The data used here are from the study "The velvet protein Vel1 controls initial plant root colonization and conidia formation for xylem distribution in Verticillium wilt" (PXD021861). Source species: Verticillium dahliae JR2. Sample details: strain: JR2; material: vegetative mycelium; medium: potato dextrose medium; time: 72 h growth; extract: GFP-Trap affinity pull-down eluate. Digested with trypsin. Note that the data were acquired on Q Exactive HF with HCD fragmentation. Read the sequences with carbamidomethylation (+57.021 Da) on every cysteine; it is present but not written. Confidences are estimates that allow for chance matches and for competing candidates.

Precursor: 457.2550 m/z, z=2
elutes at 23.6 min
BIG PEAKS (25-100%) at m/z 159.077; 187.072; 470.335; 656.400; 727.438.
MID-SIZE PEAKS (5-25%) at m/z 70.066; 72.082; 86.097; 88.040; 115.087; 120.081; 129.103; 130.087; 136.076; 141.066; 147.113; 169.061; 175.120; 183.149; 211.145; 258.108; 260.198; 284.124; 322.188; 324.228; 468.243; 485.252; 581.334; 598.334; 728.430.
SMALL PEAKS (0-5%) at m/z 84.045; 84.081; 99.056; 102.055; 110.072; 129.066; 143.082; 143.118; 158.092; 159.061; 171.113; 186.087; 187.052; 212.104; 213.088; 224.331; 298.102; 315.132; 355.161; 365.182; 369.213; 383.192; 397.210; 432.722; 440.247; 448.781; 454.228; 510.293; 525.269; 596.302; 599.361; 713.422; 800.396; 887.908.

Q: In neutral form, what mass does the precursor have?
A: It is 912.495 Da, since (m/z − 1.00728) × 2 gives that value.

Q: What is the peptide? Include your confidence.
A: DAAGEPLLK, probability 99%

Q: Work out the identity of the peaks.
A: 70.07 -> imm. P | 84.05 -> imm. E-H2O | 84.08 -> imm. K-NH3 | 86.10 -> imm. L/I | 88.04 -> a1 | 102.06 -> imm. E | 115.09 -> AA-CO internal | 129.07 -> AG internal | 129.10 -> y1-H2O | 130.09 -> y1-NH3 | 143.08 -> AA internal | 147.11 -> y1 | 159.08 -> a2 | 169.06 -> b2-H2O | 183.15 -> PL-CO internal | 187.07 -> b2 | 211.15 -> PL internal | 258.11 -> b3 | 260.20 -> y2 | 284.12 -> GEP internal | 315.13 -> b4 | 324.23 -> PLL internal | 355.16 -> AGEP internal | 397.21 -> GEPL internal | 470.34 -> y4 | 656.40 -> y6 | 727.44 -> y7

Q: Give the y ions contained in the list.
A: y1, y2, y4, y6 and y7.

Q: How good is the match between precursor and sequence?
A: Calculation gives m/z 457.2531, hence an error of +4.2 ppm.